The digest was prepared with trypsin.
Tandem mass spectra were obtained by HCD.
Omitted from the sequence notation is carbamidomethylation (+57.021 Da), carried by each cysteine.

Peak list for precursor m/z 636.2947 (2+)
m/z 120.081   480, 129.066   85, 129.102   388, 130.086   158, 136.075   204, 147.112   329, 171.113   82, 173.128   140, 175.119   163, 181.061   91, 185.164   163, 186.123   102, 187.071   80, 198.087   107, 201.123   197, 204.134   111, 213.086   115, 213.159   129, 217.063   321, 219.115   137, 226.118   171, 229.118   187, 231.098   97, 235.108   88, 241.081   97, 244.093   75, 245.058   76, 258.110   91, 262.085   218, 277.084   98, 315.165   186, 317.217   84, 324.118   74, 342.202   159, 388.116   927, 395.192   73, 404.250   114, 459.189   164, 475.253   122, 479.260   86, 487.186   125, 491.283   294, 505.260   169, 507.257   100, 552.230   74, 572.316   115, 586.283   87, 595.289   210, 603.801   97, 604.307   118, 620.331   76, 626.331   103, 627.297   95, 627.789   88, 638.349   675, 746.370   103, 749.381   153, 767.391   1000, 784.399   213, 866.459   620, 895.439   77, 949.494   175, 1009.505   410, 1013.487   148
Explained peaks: y1 +K at 147.112, y3 +GL at 317.217, y4 +S at 404.250, y5 +S at 491.283, y6 +F at 638.349, y7 +E at 767.391, y8 +V at 866.459, y9 +M[Oxidation] at 1013.487, y1-H2O at 129.102, y1-NH3 at 130.086, y7-H2O at 749.381, y9-CH4SO at 949.494, b2-H2O at 241.081, b3-H2O at 388.116, b4-H2O at 487.186, a2 at 231.098, int(GL) at 171.113, int(VE-CO) at 201.123, int(VE) at 229.118, int(FS) at 235.108, int(EM[Oxidation]) at 277.084, F immonium at 120.081
Peptide call: EEM[Oxidation]VEFSSGLK
Assignment confidence: very strong, 98%
Elemental formula: C54H86N12O21S; Theoretical neutral mass: 1270.5751 Da; Error: -0.2 ppm; Bonds covered: 8 of 10; From protein: ATP synthase subunit alpha (ATP5A1, A0A2B4T1C4); Taxon: Stylophora pistillata; Measured neutral mass: 1270.575 Da